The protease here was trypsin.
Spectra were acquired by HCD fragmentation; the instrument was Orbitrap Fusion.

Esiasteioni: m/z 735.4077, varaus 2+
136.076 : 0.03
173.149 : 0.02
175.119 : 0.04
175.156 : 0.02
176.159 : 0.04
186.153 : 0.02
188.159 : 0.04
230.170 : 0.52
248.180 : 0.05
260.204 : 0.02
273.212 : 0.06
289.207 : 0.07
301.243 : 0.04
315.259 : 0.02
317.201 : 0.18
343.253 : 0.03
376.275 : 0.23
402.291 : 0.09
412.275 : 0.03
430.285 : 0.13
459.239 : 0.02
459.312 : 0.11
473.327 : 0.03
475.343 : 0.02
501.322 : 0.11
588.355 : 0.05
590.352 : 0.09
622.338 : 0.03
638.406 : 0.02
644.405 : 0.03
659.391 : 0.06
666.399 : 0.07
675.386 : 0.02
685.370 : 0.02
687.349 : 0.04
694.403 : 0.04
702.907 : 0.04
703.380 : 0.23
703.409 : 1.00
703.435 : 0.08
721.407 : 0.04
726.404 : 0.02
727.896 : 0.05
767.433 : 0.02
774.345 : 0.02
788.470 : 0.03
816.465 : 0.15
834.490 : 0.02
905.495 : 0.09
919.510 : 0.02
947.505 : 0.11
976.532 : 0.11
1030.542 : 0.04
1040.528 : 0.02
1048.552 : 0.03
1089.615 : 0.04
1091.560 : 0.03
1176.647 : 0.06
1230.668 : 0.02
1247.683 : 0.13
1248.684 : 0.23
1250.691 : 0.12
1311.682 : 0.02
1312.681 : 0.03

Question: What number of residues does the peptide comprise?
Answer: 9 residues long.

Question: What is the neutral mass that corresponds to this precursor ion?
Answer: In daltons, 1468.801, from (m/z − 1.00728) × 2.

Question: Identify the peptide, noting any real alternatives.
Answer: (+229.16)-SIASDLMM(+15.99)K(+229.16)
Match probability: 95%
Other candidates: n/a

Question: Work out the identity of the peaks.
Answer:
- y1+, 376.275
- y4+, 767.433
- y7+, 1040.528
- b1+, 317.201
- b2+, 430.285
- b3+, 501.322
- b4+, 588.355
- b5+, 703.380
- b6+, 816.465
- b7+, 947.505
- y2-CH4SO+, 459.312
- y3-CH4SO+, 590.352
- y4-CH4SO+, 703.435
- y6-CH4SO+, 905.495
- y7-CH4SO+, 976.532
- y8-CH4SO+, 1089.615
- b2-H2O+, 412.275
- b5-H2O+, 685.370
- b8-CH4SO+, 1030.542
- a1+, 289.207
- a2+, 402.291
- a3+, 473.327
- a5+, 675.386
- a6+, 788.470
- a7+, 919.510
- prec-CH4SO++, 703.409
- prec-H2O++, 726.404
- intact tag, 230.170
Probable second peptide in the scan: (+229.16)-QTYVLNAQYGAQYVK(+229.16)/3 at m/z 735.41, with y2+ 475.343, b3+ 622.338, y3+ 638.406, b4+ 721.407, b5+ 834.490